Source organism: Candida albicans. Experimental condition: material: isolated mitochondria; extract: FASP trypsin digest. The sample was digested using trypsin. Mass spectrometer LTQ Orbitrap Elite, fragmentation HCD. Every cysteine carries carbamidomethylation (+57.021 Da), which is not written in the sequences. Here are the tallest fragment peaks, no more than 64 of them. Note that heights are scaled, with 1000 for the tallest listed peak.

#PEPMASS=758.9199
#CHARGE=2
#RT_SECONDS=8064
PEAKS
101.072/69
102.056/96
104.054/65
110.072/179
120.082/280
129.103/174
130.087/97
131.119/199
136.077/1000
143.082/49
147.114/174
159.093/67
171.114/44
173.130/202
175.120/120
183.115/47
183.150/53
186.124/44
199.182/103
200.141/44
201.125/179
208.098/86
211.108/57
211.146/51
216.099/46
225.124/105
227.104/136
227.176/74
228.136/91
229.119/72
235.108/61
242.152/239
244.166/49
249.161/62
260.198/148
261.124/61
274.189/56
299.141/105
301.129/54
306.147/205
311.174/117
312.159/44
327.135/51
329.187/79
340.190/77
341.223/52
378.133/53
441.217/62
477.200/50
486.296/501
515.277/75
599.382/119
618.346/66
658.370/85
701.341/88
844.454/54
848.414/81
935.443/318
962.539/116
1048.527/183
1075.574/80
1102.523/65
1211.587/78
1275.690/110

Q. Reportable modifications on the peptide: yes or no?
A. No, nothing to report.

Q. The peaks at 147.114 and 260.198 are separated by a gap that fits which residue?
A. Peak-to-peak difference 113.084; matches leucine or isoleucine (L/I), residue mass 113.084.

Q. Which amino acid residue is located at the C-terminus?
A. It is lysine (K).

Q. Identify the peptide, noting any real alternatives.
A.
#1 IQSIDDFVLPELK - almost certain

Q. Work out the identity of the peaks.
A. 486.296: y4, 120.082: imm(F), 242.152: b2, 129.103: y1-H2O, 147.114: y1, 260.198: y2, 599.382: y5, 311.174: b3-H2O, 1275.690: y11, 225.124: b2-NH3, 130.087: y1-NH3, 102.056: imm(E), 1075.574: y9, 329.187: b3, 340.190: internal LPE, 101.072: imm(Q), 378.133: internal DDF, 477.200: internal DDFV, 312.159: b3-NH3
Apparently also in the isolation window: AAYYISFGEWGPR (2+), giving 143.082: b2, 175.120: y1, 306.147: b3, 515.277: y4, 701.341: y6, 848.414: y7, 935.443: y8, 1048.527: y9, 1211.587: y10